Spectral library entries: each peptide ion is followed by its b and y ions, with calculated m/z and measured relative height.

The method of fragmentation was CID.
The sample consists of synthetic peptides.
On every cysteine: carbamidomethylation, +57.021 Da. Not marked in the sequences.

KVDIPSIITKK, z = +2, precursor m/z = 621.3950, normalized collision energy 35
(228.171,49) (b(2))
(275.208,27) (y(2))
(277.171,4) (b(5)++)
(301.715,2) (y(5)++)
(343.198,135) (b(3))
(376.255,75) (y(3))
(377.229,12) (b(7)++)
(393.758,34) (y(7)++)
(450.300,59) (y(8)++)
(456.282,266) (b(4))
(484.295,20) (b(9)++)
(489.340,72) (y(4))
(507.813,82) (y(9)++)
(548.342,64) (b(10)++)
(553.334,28) (b(5))
(557.348,520) (y(10)++)
(602.424,62) (y(5))
(640.366,92) (b(6))
(689.456,43) (y(6))
(753.451,78) (b(7))
(786.508,999) (y(7))
(866.535,192) (b(8))
(899.592,255) (y(8))
(967.582,128) (b(9))
(1014.619,432) (y(9))
(1095.677,213) (b(10))
(1113.688,399) (y(10))

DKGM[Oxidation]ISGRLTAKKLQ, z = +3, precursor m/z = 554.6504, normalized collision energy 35
(224.597,6) (b(4)++)
(244.129,86) (b(2))
(260.160,51) (y(2))
(281.139,4) (b(5)++)
(294.197,9) (y(5)++)
(301.151,15) (b(3))
(353.165,6) (b(7)++)
(388.255,49) (y(3))
(401.263,16) (y(7)++)
(431.216,39) (b(8)++)
(448.186,37) (b(4))
(479.314,37) (y(8)++)
(487.758,56) (b(9)++)
(507.825,73) (y(9)++)
(516.350,417) (y(4))
(551.341,1) (y(10)++)
(561.270,13) (b(5))
(587.388,34) (y(5))
(607.883,190) (y(11)++)
(637.848,88) (b(12)++)
(648.302,15) (b(6))
(681.400,85) (y(12)++)
(688.435,34) (y(6))
(701.895,254) (b(13)++)
(705.324,11) (b(7))
(709.911,999) (y(13)++)
(758.437,190) (b(14)++)
(801.519,68) (y(7))
(861.425,10) (b(8))
(957.620,3) (y(8))
(974.509,17) (b(9))
(1014.642,1) (y(9))
(1075.556,2) (b(10))
(1101.674,3) (y(10))
(1146.594,2) (b(11))
(1214.758,1) (y(11))
(1274.688,3) (b(12))

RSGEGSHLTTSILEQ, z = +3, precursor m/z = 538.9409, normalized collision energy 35
(215.606,1) (b(4)++)
(244.117,2) (b(5)++)
(244.140,2) (b(2))
(276.119,50) (y(2))
(287.633,1) (b(6)++)
(301.162,1) (b(3))
(356.162,5) (b(7)++)
(389.203,44) (y(3))
(412.704,3) (b(8)++)
(430.204,2) (b(4))
(463.228,12) (b(9)++)
(487.226,2) (b(5))
(502.287,5) (y(4))
(513.752,9) (b(10)++)
(521.282,21) (y(9)++)
(557.268,12) (b(11)++)
(564.798,1) (y(10)++)
(574.258,1) (b(6))
(589.319,2) (y(5))
(593.309,1) (y(11)++)
(613.810,103) (b(12)++)
(670.352,269) (b(13)++)
(686.341,2) (y(13)++)
(690.367,3) (y(6))
(711.317,7) (b(7))
(729.857,1) (y(14)++)
(734.873,999) (b(14)++)
(791.415,1) (y(7))
(824.401,3) (b(8))
(904.499,1) (y(8))
(925.449,1) (b(9))
(1026.496,1) (b(10))
(1041.557,1) (y(9))
(1113.528,1) (b(11))
(1226.612,1) (b(12))

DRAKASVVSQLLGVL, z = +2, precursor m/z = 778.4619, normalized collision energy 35
(231.170,4) (y(2))
(272.135,20) (b(2))
(288.192,3) (y(3))
(343.172,16) (b(3))
(364.706,2) (b(7)++)
(401.276,24) (y(4))
(414.240,10) (b(8)++)
(457.756,8) (b(9)++)
(471.267,75) (b(4))
(514.360,47) (y(5))
(521.786,24) (b(10)++)
(542.305,83) (b(5))
(578.328,105) (b(11)++)
(607.379,54) (y(12)++)
(629.337,53) (b(6))
(634.870,251) (b(12)++)
(642.419,43) (y(6))
(642.898,32) (y(13)++)
(663.380,362) (b(13)++)
(712.915,999) (b(14)++)
(720.948,173) (y(14)++)
(728.405,138) (b(7))
(729.451,74) (y(7))
(827.473,289) (b(8))
(828.519,142) (y(8))
(914.505,40) (b(9))
(927.587,14) (y(9))
(1014.619,9) (y(10))
(1042.564,91) (b(10))
(1085.656,10) (y(11))
(1155.648,118) (b(11))
(1213.751,8) (y(12))
(1268.732,23) (b(12))
(1284.789,9) (y(13))
(1325.754,23) (b(13))
(1424.822,1) (b(14))

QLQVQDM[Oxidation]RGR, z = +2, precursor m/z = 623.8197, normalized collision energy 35
(175.119,16) (y(1))
(232.140,47) (y(2))
(242.150,18) (b(2))
(325.656,9) (y(5)++)
(370.208,72) (b(3))
(388.242,23) (y(3))
(389.685,13) (y(6)++)
(439.219,41) (y(7)++)
(469.277,86) (b(4))
(503.248,84) (y(8)++)
(508.253,27) (b(8)++)
(535.277,822) (y(4))
(559.790,999) (y(9)++)
(597.336,185) (b(5))
(650.304,37) (y(5))
(712.362,377) (b(6))
(778.362,24) (y(6))
(859.398,26) (b(7))
(877.431,22) (y(7))
(1005.489,13) (y(8))
(1015.499,28) (b(8))
(1072.520,48) (b(9))
(1118.573,41) (y(9))